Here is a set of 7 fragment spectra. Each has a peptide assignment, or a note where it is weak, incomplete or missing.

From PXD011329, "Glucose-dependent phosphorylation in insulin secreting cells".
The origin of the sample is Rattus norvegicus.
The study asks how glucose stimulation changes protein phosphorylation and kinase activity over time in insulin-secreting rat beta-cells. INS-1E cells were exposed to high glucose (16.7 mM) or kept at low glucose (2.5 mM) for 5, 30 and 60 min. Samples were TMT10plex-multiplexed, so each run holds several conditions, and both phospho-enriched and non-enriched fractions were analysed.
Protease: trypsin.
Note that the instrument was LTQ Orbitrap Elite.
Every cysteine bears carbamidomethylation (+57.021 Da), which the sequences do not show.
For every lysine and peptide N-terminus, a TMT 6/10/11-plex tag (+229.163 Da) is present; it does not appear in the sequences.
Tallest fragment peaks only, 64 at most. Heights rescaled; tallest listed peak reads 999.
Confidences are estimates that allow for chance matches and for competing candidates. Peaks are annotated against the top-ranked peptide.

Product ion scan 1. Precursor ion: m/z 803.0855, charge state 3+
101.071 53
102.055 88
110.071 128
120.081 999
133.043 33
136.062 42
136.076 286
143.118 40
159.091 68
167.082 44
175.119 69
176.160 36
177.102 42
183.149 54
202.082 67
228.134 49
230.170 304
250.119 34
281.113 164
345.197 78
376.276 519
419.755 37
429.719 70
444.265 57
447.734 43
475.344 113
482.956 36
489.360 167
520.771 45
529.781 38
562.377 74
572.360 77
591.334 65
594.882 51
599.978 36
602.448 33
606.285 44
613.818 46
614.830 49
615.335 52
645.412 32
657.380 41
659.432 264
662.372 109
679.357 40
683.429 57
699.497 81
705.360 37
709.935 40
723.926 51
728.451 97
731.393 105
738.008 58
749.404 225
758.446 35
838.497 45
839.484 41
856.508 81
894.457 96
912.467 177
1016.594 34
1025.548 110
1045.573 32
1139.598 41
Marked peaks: y1 +K at 376.276, y2 +V at 475.344, y3 +S at 562.377, y4 +P at 659.432, b1 +D at 345.197, b2 +V at 444.265, b3 +F at 591.334, b4 +A at 662.372, b5 +S at 749.404, b6 +Y at 912.467, b7 +L at 1025.548, b8 +N at 1139.598, y5-H3PO4 at 728.451, y6-H3PO4 at 856.508, b5-H2O at 731.393, b6-H2O at 894.457, NS internal at 202.082, LN internal at 228.134, Imm-Q at 101.071, Imm-F at 120.081, Imm-Y at 136.076, intact tag at 230.170
Match: DVFASYLNSNIQS[+79.9663]PSVK
How sure: secure, 99%
Modifications: phosphorylation on S13; Order not shown by the fragments: S9-S13

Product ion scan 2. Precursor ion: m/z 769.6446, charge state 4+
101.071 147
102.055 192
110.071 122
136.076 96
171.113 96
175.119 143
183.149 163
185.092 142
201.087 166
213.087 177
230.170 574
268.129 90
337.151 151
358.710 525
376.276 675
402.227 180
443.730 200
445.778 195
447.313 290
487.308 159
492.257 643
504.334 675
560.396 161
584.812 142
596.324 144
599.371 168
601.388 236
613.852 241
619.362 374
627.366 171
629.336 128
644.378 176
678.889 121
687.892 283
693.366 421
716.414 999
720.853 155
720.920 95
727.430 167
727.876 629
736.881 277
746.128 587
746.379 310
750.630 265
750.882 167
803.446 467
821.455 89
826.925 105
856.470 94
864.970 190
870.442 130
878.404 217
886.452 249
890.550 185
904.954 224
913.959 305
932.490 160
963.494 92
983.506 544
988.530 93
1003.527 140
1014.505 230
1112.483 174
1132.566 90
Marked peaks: y1 +K at 376.276, y2 +Q at 504.334, y3 +D at 619.362, y4 +P at 716.414, y4^2 at 358.710, y5 +S at 803.446, y5^2 at 402.227, y6 +E at 932.490, y7 +A at 1003.527, y8 +E at 1132.566, b4 at 988.530, b7^2 +PTA at 629.336, b8^2 +Q at 693.366, b9^2 +S at 736.881, y2-NH3 at 487.308, b4-H3PO4 at 890.550, b4-H3PO4^2 at 445.778, b6-H2O^2 at 584.812, b8-H3PO4^2 at 644.378, b9-H3PO4^2 at 687.892, b9-H2O^2 at 727.876, b11-H2O^2 at 826.925, b12-H2O^2 at 870.442, b13-H2O^2 at 913.959, b14-H2O^2 at 963.494, SP internal at 185.092, EA internal at 201.087, PD internal at 213.087, Imm-Q at 101.071, Imm-E at 102.055, intact tag at 230.170
Match: FSKS[+79.9663]PTAQSPTSSVEAESPDQK
How sure: favoured, 70%
Other candidates: FS[+79.9663]KSPTAQSPTSSVEAESPDQK, outside chance, 30%
The doubt is over which residue is modified.
Organism: Rattus norvegicus

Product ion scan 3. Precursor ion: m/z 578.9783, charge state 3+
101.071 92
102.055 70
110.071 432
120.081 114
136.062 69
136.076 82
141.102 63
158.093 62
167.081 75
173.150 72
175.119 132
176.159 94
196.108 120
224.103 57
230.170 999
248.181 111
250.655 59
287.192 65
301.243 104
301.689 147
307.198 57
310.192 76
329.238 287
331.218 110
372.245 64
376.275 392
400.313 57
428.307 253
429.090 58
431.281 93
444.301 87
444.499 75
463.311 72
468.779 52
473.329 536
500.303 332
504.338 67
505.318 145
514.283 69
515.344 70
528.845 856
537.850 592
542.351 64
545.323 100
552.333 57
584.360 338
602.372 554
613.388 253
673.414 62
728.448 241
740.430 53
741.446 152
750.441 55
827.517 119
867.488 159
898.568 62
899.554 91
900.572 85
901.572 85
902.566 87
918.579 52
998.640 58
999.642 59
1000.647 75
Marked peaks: y1 +K at 376.275, y2 +E at 505.318, y3 +P at 602.372, y3^2 at 301.689, y4 +A at 673.414, b2 +AA at 372.245, b3 +Q at 500.303, b4 +L at 613.388, b5 +Q at 741.446, y3-H2O at 584.360, b7-H3PO4 at 867.488, Imm-Q at 101.071, Imm-E at 102.055, intact tag at 230.170
Match: AAQLQGS[+79.9663]PAPEK
How sure: secure, 99%
Modifications: phosphorylation on S7; Organism: Rattus norvegicus; Order not shown by the fragments: A1-A2, G6-P8

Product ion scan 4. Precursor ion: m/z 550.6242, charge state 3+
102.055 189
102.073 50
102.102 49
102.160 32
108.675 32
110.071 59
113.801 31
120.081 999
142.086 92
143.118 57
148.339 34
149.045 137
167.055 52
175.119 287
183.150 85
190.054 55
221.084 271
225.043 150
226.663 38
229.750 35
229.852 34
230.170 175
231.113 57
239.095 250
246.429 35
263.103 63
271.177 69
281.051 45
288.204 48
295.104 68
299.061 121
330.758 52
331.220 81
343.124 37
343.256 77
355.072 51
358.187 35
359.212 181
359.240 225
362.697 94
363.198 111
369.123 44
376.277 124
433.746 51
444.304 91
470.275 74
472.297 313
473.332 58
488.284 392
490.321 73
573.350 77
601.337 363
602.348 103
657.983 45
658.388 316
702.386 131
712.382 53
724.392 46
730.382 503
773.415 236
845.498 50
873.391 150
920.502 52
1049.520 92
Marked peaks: y1 +R at 175.119, y2 +L at 288.204, y3 +A at 359.240, y4 +E at 488.284, y6 +GL at 658.388, y7 +D at 773.415, b1 +E at 359.212, b2 +I at 472.297, b3 +E at 601.337, b4 +E at 730.382, y2-NH3 at 271.177, y4-H2O at 470.275, a1 at 331.220, a2 at 444.304, a3 at 573.350, a4 at 702.386, FD internal at 263.103, Imm-E at 102.055, Imm-F at 120.081, intact tag at 230.170
Match: EIEEFDGLEALR
How sure: secure, 99%
Modifications: only the fixed ones; Order not shown by the fragments: G7-L8

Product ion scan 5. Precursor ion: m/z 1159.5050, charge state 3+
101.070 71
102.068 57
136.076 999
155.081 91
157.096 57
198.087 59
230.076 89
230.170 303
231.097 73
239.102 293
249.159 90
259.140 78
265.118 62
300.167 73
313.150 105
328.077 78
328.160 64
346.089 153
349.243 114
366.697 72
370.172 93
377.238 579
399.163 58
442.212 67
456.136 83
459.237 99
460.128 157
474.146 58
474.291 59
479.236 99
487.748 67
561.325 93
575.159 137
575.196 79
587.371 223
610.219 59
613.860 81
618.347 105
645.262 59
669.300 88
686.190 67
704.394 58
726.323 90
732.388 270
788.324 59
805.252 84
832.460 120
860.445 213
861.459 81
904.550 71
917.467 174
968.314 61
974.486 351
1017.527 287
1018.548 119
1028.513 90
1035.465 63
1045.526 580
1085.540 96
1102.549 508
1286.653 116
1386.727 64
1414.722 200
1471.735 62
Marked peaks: y2 +YG at 239.102, b1 +F at 377.238, b2 +P at 474.291, b3 +S at 561.325, b4 +G at 618.347, b5 +N at 732.388, b6 +Q at 860.445, b7 +G at 917.467, b8 +G at 974.486, b9 +A at 1045.526, b10 +G at 1102.549, a1 at 349.243, a5 at 704.394, a9 at 1017.527, GP internal at 155.081, DN internal at 230.076, TE internal at 231.097, YT internal at 265.118, PSQ internal at 313.150, GGNV internal at 328.160, DDD internal at 346.089, GPSQ internal at 370.172, DNDD internal at 460.128, EDND internal at 474.146, Imm-Q at 101.070, Imm-Y at 136.076, intact tag at 230.170
Match: FPSGNQGGAGPSQGSGGGTGGNVYTEDNDDDLYG
How sure: probable, 90%
Modifications: only the fixed ones; Organism: Rattus norvegicus; Order not shown by the fragments: P11-L32, Y33-G34

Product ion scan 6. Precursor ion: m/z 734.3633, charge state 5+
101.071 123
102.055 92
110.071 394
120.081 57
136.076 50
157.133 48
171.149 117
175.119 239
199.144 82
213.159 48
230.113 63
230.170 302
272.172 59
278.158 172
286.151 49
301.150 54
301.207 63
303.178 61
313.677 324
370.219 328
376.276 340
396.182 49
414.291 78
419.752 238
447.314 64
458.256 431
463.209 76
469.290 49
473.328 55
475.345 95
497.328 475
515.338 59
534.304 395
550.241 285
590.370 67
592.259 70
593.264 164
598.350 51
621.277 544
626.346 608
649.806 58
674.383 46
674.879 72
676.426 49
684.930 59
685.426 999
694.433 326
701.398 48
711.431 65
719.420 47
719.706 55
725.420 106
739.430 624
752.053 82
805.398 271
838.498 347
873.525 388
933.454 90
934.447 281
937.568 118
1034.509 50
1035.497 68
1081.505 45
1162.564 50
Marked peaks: y1 +R at 175.119, y2 +Q at 303.178, y3 +C at 463.209, y4 +S at 550.241, y5 +A at 621.277, y7 +AL at 805.398, y8 +Q at 933.454, y9 +T at 1034.509, y11 +GA at 1162.564, b2 +NN at 458.256, b4 +PA at 626.346, b5 +I at 739.430, b6 +V at 838.498, b7 +V at 937.568, y2-NH3 at 286.151, a4 at 598.350, a5 at 711.431, GAT internal at 230.113, ATQ internal at 301.150, Imm-Q at 101.071, Imm-H at 110.071, Imm-Y at 136.076, intact tag at 230.170
Match: NNPAIVVVGNNGQINYDHQNDGATQALASCQR
How sure: probable, 90%
Modifications: only the fixed ones; Organism: Rattus norvegicus; Order not shown by the fragments: N1-N2, P3-A4, V8-D21, G22-A23, A26-L27

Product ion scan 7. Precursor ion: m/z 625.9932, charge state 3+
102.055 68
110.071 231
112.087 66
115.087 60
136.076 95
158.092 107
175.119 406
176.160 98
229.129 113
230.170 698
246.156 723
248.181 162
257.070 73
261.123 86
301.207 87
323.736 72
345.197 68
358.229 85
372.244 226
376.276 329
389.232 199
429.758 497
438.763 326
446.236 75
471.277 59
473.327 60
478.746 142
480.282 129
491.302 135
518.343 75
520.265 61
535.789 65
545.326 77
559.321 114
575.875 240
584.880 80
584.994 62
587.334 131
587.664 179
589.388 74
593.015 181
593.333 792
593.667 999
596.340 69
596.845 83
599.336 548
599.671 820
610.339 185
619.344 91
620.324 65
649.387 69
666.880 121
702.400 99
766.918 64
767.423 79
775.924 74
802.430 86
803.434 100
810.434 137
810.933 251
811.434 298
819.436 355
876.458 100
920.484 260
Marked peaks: y1 +R at 175.119, y2 +A at 246.156, y4 +AE at 446.236, y5 +L at 559.321, y7 +PY at 819.436, y8 +T at 920.484, b4^2 at 478.746, y1-NH3 at 158.092, y2-NH3 at 229.129, b3-H3PO4^2 at 372.244, b4-H3PO4^2 at 429.758, b5-H3PO4^2 at 480.282, b5-H2O^2 at 520.265, b7-H3PO4^2 at 610.339, b8-H3PO4^2 at 666.880, b9-H3PO4^2 at 702.400, b10-H3PO4^2 at 766.918, prec-H3PO4^3 at 593.333, Imm-E at 102.055, Imm-R-NH3 at 112.087, Imm-Y at 136.076, intact tag at 230.170, prec-H3PO4^3 13C at 593.667, b10-H3PO4^2 13C at 767.423
Match: S[+79.9663]KSDTPYLAEAR
How sure: uncertain, 55%
Other candidates: SKS[+79.9663]DTPYLAEAR, uncertain, 40%
The doubt is over which residue is modified.
Organism: Rattus norvegicus